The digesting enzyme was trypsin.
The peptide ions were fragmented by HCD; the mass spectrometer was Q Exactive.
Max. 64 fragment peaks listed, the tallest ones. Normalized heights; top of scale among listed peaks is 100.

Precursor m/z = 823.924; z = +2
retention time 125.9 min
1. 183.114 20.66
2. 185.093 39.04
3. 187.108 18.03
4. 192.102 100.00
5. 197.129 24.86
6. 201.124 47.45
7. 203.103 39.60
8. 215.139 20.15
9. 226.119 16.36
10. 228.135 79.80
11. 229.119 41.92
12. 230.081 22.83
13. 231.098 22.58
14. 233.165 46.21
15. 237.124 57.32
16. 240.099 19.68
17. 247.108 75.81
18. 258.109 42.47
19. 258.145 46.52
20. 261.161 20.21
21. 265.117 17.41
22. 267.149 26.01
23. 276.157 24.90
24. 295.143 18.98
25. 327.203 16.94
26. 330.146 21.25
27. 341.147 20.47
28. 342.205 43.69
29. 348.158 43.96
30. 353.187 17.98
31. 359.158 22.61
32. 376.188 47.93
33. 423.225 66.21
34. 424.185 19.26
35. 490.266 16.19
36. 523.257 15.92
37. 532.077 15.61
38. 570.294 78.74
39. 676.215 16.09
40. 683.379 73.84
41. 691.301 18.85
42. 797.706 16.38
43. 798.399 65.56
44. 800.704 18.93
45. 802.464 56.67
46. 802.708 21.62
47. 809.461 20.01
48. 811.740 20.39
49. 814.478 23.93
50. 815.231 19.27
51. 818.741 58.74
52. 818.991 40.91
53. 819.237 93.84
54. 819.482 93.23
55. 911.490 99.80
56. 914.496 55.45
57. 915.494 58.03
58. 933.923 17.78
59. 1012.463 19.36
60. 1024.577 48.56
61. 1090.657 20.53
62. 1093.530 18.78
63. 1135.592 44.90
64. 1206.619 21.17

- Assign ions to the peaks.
  276.157 [y2], 423.225 [y3], 570.294 [y4], 683.379 [y5], 798.399 [y6], 911.490 [y7], 1024.577 [y8], 265.117 [b2], 258.145 [y2-H2O], 247.108 [b2-H2O], 348.158 [b3-H2O], 1206.619 [b10-H2O], 237.124 [a2], 341.147 [int. TEQ-H2O], 342.205 [int. ILD], 359.158 [int. TEQ], 376.188 [int. DLF], 424.185 [int. FFE], 523.257 [int. DLFF]

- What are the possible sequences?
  {"YTTEQILDLFFEK": "99%"}

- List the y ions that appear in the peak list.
  y2, y3, y4, y5, y6, y7 and y8.